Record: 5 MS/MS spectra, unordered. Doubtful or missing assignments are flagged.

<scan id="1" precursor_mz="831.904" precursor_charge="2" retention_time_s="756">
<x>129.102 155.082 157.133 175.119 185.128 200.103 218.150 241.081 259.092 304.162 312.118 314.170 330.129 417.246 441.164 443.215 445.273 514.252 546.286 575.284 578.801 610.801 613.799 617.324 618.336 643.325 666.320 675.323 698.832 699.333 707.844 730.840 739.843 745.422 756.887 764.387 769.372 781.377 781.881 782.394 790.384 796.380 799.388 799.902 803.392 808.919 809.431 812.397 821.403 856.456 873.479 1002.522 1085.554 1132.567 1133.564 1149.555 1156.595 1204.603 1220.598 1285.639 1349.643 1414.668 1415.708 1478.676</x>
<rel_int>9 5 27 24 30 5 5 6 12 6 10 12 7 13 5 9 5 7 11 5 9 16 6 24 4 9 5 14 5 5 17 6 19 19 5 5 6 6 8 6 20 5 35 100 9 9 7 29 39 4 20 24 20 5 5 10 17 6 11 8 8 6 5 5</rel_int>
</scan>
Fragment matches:
175.119: y1
304.162: y2
417.246: y3
546.286: y4
617.324: y5
745.422: y6
873.479: y7
1002.522: y8
1149.555: y9
575.284: y9(2+)
1220.598: y10
610.801: y10(2+)
1349.643: y11
675.323: y11(2+)
1478.676: y12
739.843: y12(2+)
796.380: y13(2+)
185.128: b2
314.170: b3
443.215: b4
514.252: b5
856.456: y7-NH3
1085.554: y9-CH4SO
1156.595: y10-CH4SO
578.801: y10-CH4SO(2+)
1285.639: y11-CH4SO
643.325: y11-CH4SO(2+)
666.320: y11-H2O(2+)
707.844: y12-CH4SO(2+)
730.840: y12-H2O(2+)
764.387: y13-CH4SO(2+)
157.133: a2
799.902: precursor-CH4SO(2+)
241.081: EE-H2O internal
259.092: EE internal
312.118: EEA-H2O internal
330.129: EEA internal
Putative peptide: ALEEAM(ox)EQKAELER, probability 99%
Modifications: oxidation on M6; Theoretical neutral mass: 1661.7931 Da; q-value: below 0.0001; Neutral mass: 1661.793 Da

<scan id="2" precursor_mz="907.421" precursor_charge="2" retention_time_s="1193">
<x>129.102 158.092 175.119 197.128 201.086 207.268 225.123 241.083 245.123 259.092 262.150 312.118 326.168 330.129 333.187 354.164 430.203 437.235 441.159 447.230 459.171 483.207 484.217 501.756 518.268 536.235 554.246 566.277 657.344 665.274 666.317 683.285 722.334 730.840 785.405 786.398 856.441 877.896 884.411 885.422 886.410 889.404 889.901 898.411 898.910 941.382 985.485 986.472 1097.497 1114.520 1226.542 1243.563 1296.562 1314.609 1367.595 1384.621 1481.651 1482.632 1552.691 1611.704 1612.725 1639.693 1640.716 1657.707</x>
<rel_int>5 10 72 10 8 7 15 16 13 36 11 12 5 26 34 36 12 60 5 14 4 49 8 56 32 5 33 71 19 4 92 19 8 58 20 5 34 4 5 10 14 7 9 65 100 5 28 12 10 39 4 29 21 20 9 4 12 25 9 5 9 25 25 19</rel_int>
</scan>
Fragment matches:
175.119: y1
262.150: y2
333.187: y3
447.230: y4
518.268: y5
437.235: y8(2+)
501.756: y9(2+)
566.277: y10(2+)
666.317: y12(2+)
730.840: y13(2+)
225.123: b2
354.164: b3
483.207: b4
554.246: b5
683.285: b6
941.382: b8
1296.562: b11
1367.595: b12
1481.651: b13
1552.691: b14
158.092: y1-NH3
245.123: y2-NH3
430.203: y4-NH3
657.344: y6-NH3
785.405: y7-NH3
856.441: y8-NH3
985.485: y9-NH3
1114.520: y10-NH3
1243.563: y11-NH3
1314.609: y12-NH3
722.334: y13-NH3(2+)
536.235: b5-H2O
665.274: b6-H2O
197.128: a2
326.168: a3
898.411: precursor-H2O(2+)
898.910: precursor-NH3(2+)
201.086: EA internal
241.083: EE-H2O internal
259.092: EE internal
312.118: EEA-H2O internal
330.129: EEA internal
459.171: EEAE internal
Putative peptide: (pyro)-QLEEAEEEAQRANASR, probability 99%
Modifications: cyclisation to pyroglutamate on the N-terminus; Theoretical neutral mass: 1812.8238 Da; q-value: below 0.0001; Neutral mass: 1812.827 Da

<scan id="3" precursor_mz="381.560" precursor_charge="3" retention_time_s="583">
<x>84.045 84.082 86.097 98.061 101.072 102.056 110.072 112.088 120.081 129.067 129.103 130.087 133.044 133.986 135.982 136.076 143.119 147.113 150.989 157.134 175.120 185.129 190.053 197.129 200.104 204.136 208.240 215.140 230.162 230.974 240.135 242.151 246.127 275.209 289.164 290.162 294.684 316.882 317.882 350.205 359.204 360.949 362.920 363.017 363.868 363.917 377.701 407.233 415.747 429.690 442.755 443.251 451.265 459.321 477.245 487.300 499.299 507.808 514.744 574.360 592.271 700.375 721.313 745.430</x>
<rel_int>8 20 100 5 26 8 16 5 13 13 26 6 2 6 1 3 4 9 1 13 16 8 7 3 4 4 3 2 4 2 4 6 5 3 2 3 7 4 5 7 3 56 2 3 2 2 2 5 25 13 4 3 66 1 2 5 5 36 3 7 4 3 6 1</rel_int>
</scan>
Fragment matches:
175.120: y1
459.321: y3
230.162: y3(2+)
294.684: y4(2+)
359.204: y5(2+)
415.747: y6(2+)
451.265: y7(2+)
507.808: y8(2+)
129.067: b2
242.151: b3
700.375: y5-NH3
407.233: y6-NH3(2+)
442.755: y7-NH3(2+)
499.299: y8-NH3(2+)
101.072: a2
157.134: AL-CO internal
185.129: AL internal
84.045: immonium E-H2O
84.082: immonium K-NH3
86.097: immonium L/I
102.056: immonium E
112.088: immonium R-NH3
Putative peptide: GALALEEKRR, probability 99%
Modifications: none; Theoretical neutral mass: 1141.6568 Da; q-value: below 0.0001; Neutral mass: 1141.658 Da

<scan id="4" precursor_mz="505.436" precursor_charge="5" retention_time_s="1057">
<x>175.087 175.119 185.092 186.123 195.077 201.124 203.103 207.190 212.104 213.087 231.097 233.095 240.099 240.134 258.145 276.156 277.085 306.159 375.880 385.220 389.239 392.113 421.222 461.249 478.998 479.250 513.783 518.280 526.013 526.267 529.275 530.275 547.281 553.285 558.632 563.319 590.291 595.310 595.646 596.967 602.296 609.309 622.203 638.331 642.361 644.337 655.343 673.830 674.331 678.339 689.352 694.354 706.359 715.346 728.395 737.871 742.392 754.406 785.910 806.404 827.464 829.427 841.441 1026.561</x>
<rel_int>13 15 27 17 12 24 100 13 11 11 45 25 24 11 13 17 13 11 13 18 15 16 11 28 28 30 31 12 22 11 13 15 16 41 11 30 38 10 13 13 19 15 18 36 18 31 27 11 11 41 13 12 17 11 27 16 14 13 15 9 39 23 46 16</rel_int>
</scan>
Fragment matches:
276.156: y2
389.239: y3
518.280: y4
655.343: y5
754.406: y6
841.441: y7
421.222: y7(2+)
1026.561: y9
513.783: y9(2+)
563.319: y10(2+)
375.880: y10(3+)
678.339: y12(2+)
742.392: y13(2+)
785.910: y14(2+)
829.427: y15(2+)
553.285: y15(3+)
596.967: y16(3+)
231.097: b2
622.203: b5
258.145: y2-H2O
213.087: b2-H2O
203.103: a2
186.123: GK internal
277.085: EM(ox) internal
392.113: M(ox)ED internal
Putative peptide: TEM(ox)EDLMSSKDDVGKSVHELEK, probability 75% or TEMEDLM(ox)SSKDDVGKSVHELEK, probability 20%
The site of the modification is ambiguous.
Neutral mass: 2522.144 Da

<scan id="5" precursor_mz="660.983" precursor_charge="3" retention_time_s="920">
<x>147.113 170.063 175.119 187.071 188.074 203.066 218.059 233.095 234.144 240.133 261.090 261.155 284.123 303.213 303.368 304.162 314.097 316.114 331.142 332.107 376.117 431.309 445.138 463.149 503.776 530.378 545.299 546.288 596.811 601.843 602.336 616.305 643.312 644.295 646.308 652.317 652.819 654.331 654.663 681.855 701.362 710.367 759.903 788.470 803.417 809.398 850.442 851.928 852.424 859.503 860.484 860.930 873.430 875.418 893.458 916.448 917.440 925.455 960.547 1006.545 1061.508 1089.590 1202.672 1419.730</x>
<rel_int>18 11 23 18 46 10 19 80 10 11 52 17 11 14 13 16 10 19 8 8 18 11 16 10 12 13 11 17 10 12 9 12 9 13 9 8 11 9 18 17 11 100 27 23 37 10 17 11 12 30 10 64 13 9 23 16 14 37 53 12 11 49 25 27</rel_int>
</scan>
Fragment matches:
147.113: y1
303.213: y2
431.309: y3
530.378: y4
788.470: y6
859.503: y7
960.547: y8
1089.590: y9
545.299: y9(2+)
1202.672: y10
601.843: y10(2+)
681.855: y11(2+)
1419.730: y12
710.367: y12(2+)
759.903: y13(2+)
803.417: y14(2+)
860.930: y15(2+)
925.455: y16(2+)
261.090: b2
376.117: b3
463.149: b4
701.362: y12-H2O(2+)
851.928: y15-H2O(2+)
852.424: y15-NH3(2+)
916.448: y16-H2O(2+)
445.138: b4-H2O
233.095: a2
203.066: DS internal
218.059: GC(cam) internal
314.097: EDS-H2O internal
331.142: GC(cam)L internal
332.107: EDS internal
Putative peptide: MEDSVGC(cam)LETAEEVKRK, probability 99%
Modifications: carbamidomethylation on C7; Theoretical neutral mass: 1979.9292 Da; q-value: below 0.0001; Neutral mass: 1979.927 Da

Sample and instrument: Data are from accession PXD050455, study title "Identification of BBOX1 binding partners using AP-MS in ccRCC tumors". organism=Homo sapiens. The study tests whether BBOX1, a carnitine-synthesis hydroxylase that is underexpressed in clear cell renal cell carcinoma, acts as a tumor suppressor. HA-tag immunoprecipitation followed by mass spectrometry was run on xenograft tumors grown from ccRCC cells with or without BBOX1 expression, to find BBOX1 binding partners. Sample details: material: cell-derived xenograft tumor; extract: HA-agarose immunoprecipitate, tryptic digest. Enzyme used for proteolysis: trypsin. These are HCD spectra acquired on Q Exactive HF.